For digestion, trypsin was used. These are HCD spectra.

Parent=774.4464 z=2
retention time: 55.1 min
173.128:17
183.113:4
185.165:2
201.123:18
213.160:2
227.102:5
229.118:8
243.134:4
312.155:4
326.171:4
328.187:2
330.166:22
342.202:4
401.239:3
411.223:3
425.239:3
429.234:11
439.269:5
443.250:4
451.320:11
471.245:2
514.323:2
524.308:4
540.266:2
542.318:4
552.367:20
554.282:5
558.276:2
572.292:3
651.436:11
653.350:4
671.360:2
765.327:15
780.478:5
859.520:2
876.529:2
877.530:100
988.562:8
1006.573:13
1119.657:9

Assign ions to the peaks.
y1 +K[TMTpro] (451.320), y2 +T (552.367), y3 +V (651.436), y4 +E (780.478), y5 +P (877.530), y5++ (439.269), y6 +E (1006.573), y7 +L (1119.657), b2 +TV (201.123), b3 +E (330.166), b4 +V (429.234), b5 +L (542.318), b6 +E (671.360), y5-H2O (859.520), y6-H2O (988.562), b2-H2O (183.113), b3-H2O (312.155), b4-H2O (411.223), b5-H2O (524.308), b6-H2O (653.350), a2 (173.128), a4 (401.239), a5 (514.323), VL-CO internal (185.165), VL internal (213.160), EP internal (227.102), VE internal (229.118), LE internal (243.134), PEV internal (326.171), VEV internal (328.187), EVL internal (342.202), EVLE internal (471.245)

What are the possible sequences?
TVEVLEPEVTK[TMTpro] [0.99]

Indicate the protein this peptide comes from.
Cytoplasmic FMR1-interacting protein 1 (Cyfip1, Q7TMB8), residues 111 to 121 (other genes whose proteins hold it: 1).